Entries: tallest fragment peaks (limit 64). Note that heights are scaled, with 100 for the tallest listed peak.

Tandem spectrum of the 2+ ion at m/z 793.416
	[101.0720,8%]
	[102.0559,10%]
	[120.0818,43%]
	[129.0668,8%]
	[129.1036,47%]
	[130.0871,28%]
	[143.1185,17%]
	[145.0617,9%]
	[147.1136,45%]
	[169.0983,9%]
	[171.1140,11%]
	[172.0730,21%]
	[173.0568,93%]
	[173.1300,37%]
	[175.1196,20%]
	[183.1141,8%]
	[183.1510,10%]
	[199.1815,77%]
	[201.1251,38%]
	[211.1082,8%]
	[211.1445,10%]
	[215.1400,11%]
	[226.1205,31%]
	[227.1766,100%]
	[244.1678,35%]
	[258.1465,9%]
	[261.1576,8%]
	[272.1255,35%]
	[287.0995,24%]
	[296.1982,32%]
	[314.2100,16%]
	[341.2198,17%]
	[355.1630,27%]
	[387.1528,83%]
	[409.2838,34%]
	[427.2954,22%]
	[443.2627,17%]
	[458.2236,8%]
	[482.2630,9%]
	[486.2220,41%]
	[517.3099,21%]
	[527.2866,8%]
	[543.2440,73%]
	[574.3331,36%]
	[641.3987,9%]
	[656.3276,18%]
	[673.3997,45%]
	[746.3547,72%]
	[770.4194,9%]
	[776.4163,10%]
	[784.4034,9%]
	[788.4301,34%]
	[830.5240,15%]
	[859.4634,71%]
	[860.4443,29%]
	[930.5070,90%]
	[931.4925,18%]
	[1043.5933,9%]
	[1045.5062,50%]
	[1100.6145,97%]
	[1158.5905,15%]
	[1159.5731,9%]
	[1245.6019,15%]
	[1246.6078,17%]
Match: (carb)-EVDVGLAADVGTLQR, 99%
Mods: carbamylation on the N-terminus
Chemical formula: C66H112N20O25
Protein match: Delta(3,5)-Delta(2,4)-dienoyl-CoA isomerase, mitochondrial (ECH1, Q13011)
Location: 197-211
Stretches of unproven order: T12-Q14
Fragment assignments: 101.0720 imm Q; 102.0559 imm E; 143.1185 int(GL-CO); 145.0617 a(1); 171.1140 int(GL); 173.0568 b(1); 175.1196 y(1); 215.1400 int(TL); 258.1465 int(VGT); 272.1255 b(2); 341.2198 int(VGLA); 387.1528 b(3); 458.2236 a(4); 486.2220 b(4); 517.3099 y(4); 543.2440 b(5); 574.3331 y(5); 656.3276 b(6); 673.3997 y(6); 770.4194 y(7)-H2O; 788.4301 y(7); 859.4634 y(8); 930.5070 y(9); 1043.5933 y(10); 1100.6145 y(11)
Further peaks fit a co-eluting peptide: ILLSIGELPQEMNK (2+), giving 147.1136 y(1); 227.1766 b(2); 261.1576 y(2); 427.2954 b(4); 746.3547 y(6); 1045.5062 y(9); 1158.5905 y(10)

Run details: Sample species: Homo sapiens. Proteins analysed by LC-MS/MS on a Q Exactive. Sample details: method: Q Exactive, LC-MS/MS. Protein digestion was performed with trypsin. Fragmentation = HCD.